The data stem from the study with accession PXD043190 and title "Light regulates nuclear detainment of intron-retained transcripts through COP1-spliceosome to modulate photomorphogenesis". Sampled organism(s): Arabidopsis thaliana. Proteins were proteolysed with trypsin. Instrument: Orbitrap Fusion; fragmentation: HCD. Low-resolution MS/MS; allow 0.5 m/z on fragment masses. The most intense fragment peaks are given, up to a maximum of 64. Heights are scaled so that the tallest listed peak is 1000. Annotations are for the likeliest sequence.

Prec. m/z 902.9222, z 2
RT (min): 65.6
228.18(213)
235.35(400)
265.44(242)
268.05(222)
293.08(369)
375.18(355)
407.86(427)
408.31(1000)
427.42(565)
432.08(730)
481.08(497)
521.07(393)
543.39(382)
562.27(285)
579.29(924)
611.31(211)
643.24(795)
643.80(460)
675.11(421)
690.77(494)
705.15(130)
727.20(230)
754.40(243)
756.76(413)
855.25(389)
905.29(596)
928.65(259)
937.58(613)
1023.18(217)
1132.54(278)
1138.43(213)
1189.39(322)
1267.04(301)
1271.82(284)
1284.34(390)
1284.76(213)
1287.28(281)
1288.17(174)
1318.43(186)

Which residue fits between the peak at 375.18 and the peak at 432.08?
The peaks are 56.90 apart, matching glycine (G) with residue mass 57.02.

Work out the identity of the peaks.
m/z 375.18: y_3 +IDK
m/z 432.08: y_4 +G
m/z 675.11: y_6 +DQ
m/z 937.58: y_8 +FD
m/z 1284.34: y_11 +PHL
m/z 643.24: y_11++
m/z 756.76: y_13++ +DL
m/z 293.08: b_2 +YE
m/z 407.86: b_3 +D
m/z 521.07: b_4 +L
m/z 727.20: a_6

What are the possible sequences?
YEDLPHLFDDQGIDK
Probability correct: 0.99

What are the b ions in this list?
b2, b3 and b4.